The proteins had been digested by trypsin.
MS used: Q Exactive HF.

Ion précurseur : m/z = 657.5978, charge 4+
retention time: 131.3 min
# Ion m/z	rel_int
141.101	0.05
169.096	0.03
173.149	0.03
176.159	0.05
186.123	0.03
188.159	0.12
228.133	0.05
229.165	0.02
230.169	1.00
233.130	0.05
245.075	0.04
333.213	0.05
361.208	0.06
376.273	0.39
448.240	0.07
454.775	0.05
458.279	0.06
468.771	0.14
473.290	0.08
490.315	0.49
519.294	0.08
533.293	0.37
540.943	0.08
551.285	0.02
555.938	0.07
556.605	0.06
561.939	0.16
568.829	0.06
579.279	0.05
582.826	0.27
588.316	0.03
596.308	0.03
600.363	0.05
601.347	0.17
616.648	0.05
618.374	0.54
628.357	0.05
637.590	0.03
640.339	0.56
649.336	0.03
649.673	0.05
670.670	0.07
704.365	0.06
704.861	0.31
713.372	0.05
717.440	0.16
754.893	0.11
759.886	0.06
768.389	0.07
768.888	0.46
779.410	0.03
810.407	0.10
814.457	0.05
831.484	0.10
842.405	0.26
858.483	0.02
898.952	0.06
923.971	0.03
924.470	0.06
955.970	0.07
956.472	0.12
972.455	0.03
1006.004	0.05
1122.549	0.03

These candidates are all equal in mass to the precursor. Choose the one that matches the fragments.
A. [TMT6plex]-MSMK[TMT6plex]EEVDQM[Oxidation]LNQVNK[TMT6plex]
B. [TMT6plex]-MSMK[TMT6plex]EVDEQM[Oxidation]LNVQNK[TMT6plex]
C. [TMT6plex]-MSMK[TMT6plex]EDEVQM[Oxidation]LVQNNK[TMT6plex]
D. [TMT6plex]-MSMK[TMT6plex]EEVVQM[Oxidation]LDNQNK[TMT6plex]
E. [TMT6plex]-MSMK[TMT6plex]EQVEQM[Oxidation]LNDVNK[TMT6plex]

B
Ion matches (b and y): 14 for A, 17 for B, 12 for C, 8 for D and 7 for E.

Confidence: confident
Assigned peaks: intact tag at 230.169; b7++ at 640.339; y3 at 618.374; y2 at 490.315; b9++ at 768.888; y1 at 376.273; b5++ at 533.293; b8++ at 704.861; b6++ at 582.826; b10++ at 842.405; y3-NH3 at 601.347; y4 at 717.440; b4++ at 468.771; b12++ iso1 at 956.472; y5 at 831.484; y2-NH3 at 473.290; b2 at 448.240; b12++ at 955.970; b11++ at 898.952; b1 at 361.208; b9-H2O++ at 759.886; b3 at 579.279; y5-NH3 at 814.457; int. LN at 228.133; a1 at 333.213; y3-H2O at 600.363; int. DE at 245.075; a3 at 551.285